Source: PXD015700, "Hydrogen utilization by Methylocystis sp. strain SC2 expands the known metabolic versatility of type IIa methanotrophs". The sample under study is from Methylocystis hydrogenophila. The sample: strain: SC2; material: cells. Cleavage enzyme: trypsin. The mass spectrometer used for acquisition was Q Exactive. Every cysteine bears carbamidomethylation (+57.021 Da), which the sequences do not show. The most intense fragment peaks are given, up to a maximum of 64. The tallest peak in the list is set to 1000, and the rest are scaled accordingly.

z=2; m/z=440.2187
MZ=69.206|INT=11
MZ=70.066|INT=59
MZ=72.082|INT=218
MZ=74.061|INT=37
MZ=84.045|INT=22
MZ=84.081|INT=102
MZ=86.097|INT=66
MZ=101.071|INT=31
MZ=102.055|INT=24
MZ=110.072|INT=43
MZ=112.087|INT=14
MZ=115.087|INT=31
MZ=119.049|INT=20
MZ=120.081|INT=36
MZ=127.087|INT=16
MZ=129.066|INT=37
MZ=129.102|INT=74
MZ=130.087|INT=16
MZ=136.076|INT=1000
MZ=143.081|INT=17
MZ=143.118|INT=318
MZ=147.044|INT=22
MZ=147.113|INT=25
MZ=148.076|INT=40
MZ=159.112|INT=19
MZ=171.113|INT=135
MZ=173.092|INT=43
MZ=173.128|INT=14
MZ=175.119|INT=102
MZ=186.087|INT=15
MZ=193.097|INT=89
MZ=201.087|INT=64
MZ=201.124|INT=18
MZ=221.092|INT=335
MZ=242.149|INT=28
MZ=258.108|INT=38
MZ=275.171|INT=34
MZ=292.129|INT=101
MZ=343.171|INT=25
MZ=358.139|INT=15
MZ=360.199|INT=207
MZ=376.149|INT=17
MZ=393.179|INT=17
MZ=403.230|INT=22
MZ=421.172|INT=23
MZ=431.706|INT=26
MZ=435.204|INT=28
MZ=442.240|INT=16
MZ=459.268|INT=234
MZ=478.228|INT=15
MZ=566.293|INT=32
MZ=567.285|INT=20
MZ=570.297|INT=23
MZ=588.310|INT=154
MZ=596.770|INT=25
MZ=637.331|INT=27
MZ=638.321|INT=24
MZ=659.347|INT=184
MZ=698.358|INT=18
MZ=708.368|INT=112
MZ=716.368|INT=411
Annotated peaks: 175.119 y_1 +R | 360.199 y_3 +GQ | 459.268 y_4 +V | 588.310 y_5 +E | 659.347 y_6 +A | 716.368 y_7 +G | 221.092 b_2 +YG | 292.129 b_3 +A | 421.172 b_4 +E | 343.171 y_3-NH3 | 442.240 y_4-NH3 | 570.297 y_5-H2O | 698.358 y_7-H2O | 193.097 a_2 | 393.179 a_4 | 431.706 precursor-NH3 2+ | 129.066 internal-GA | 173.092 internal-AE-CO | 186.087 internal-GQ | 201.087 internal-AE | 258.108 internal-GAE | 72.082 immonium V | 84.045 immonium E-H2O | 101.071 immonium Q | 102.055 immonium E | 112.087 immonium R-NH3 | 136.076 immonium Y
Peptide call: YGAEVGQR [0.99]
Theoretical neutral mass: 878.4246 Da
Measured neutral mass: 878.423 Da
Order not fixed by the main ion series: G6-Q7
Another precursor seems to contribute: AVAAYQGAK, charge 2, m/z 439.74; its peaks: 147.113 y_1 | 171.113 b_2 | 242.149 b_3 | 275.171 y_3 | 403.230 y_4 | 566.293 y_5 | 637.331 y_6 | 708.368 y_7